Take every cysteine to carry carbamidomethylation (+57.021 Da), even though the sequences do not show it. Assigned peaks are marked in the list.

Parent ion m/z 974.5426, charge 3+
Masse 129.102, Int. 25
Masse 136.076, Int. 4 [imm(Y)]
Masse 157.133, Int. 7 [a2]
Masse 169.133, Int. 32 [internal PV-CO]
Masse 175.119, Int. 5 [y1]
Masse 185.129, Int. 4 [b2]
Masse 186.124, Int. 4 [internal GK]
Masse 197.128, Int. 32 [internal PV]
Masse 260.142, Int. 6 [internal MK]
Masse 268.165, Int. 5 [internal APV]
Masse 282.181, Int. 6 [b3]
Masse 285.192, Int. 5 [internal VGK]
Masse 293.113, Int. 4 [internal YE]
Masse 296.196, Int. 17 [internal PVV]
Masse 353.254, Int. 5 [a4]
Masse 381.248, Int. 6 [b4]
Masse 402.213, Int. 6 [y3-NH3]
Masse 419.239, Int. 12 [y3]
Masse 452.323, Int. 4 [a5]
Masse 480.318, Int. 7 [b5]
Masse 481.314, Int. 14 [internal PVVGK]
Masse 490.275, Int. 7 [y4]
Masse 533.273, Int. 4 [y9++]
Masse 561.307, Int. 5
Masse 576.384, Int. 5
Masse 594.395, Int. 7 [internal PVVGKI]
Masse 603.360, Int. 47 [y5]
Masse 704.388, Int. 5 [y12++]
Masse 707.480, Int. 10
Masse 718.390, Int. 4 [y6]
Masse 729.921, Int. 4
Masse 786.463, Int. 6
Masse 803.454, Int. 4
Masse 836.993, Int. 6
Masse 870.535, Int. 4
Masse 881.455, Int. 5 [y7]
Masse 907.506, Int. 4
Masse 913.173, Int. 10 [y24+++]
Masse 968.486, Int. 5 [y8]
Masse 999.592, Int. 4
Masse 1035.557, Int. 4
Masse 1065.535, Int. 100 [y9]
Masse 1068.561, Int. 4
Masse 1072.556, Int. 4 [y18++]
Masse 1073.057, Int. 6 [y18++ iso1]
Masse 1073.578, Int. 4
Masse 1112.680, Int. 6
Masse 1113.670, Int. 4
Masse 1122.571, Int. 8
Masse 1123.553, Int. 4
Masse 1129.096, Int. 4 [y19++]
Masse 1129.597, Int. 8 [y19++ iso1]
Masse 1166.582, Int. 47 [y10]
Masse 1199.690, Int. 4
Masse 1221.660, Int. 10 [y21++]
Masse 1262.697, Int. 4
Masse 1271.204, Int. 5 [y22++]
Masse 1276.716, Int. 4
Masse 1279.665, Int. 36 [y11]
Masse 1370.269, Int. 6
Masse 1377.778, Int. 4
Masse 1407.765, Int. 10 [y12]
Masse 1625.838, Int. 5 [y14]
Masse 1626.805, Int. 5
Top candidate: LAPVVGKILYELSMKLTPSYDLAPFR (prob. 99%)
Modified residues: none
Monoisotopic mass: 2920.6136 Da
Precursor error: -2.6 ppm
Matched intensity: 79%
From protein: Peroxisomal sarcosine oxidase (PIPOX, Q9P0Z9)
Protein positions: 353-378
Protein's organism: Homo sapiens

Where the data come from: The specimen is from Homo sapiens. Digestion protease: trypsin. Tandem mass spectra were obtained by HCD.